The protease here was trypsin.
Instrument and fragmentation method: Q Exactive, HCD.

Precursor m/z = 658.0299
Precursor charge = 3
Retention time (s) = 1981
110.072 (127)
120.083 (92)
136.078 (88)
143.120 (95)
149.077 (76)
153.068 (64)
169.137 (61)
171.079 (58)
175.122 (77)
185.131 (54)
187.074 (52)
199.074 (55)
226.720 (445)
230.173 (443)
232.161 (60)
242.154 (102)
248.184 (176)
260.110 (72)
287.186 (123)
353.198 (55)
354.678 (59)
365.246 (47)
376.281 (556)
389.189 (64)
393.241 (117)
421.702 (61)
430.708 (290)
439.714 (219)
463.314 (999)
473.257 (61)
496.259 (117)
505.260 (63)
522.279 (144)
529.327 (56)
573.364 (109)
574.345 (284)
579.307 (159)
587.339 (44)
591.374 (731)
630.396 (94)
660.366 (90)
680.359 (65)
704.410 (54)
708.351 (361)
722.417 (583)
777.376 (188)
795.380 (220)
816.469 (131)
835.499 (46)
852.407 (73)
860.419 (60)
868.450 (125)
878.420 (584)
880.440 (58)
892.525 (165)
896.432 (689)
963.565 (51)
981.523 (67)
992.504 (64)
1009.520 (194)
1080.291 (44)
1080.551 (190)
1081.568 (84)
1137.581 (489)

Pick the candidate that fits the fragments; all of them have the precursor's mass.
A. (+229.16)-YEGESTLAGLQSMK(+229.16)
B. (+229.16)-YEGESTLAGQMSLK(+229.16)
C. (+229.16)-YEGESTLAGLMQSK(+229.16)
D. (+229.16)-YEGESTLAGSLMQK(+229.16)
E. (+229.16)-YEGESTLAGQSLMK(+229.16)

Which one? C, (+229.16)-YEGESTLAGLMQSK(+229.16). Count the b and y ions that match: 14 for A, 13 for B, 17 for C, 13 for D and 13 for E.

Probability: 99%
Assigned peaks: 136.08 immonium Y; 185.13 int. LA; 187.07 int. EG; 230.17 cleaved tag; 232.16 y2²⁺; 242.15 int. LAG; 260.11 int. MQ; 287.19 y3-H2O²⁺; 353.20 y4-NH3²⁺; 365.25 a1; 376.28 y1; 393.24 b1; 463.31 y2; 522.28 b2; 573.36 y3-H2O; 574.35 y3-NH3; 579.31 b3; 591.37 y3; 680.36 a4; 704.41 y4-H2O; 708.35 b4; 722.42 y4; 777.38 b5-H2O; 795.38 b5; 835.50 y5; 868.45 a6; 878.42 b6-H2O; 892.53 y6; 896.43 b6; 963.57 y7; 981.52 a7; 1009.52 b7; 1080.55 b8; 1081.57 b8+i; 1137.58 b9